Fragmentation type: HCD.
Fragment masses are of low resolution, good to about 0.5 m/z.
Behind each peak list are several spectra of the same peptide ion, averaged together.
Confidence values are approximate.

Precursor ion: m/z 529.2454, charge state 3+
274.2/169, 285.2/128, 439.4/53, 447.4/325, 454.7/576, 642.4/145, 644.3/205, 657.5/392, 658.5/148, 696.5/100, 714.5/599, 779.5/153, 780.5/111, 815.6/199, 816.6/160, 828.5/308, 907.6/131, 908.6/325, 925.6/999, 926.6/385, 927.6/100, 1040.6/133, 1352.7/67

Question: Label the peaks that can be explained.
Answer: 447.4 = y3 +YHK | 657.5 = y5 +PL | 714.5 = y6 +G | 828.5 = y7 +N | 925.6 = y8 +P | 1040.6 = y9 +D | 908.6 = y8-NH3 | 644.3 = b5-NH3 | 658.5 = y5 isotope | 926.6 = y8 isotope

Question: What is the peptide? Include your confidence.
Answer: NWMNDPNGPLYHK (very strong)

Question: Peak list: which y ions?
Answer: y3, y5, y6, y7, y8 and y9.

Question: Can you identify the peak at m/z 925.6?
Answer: m/z 925.6, ion y8, the last 8 residues (PNGPLYHK), charge 1+.

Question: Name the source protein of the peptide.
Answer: Beta-fructofuranosidase 1 (IVR1, P49175), residues 135 to 147.

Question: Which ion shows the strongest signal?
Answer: The m/z 925.6 peak is y8, meaning the last 8 residues (PNGPLYHK), charge 1+.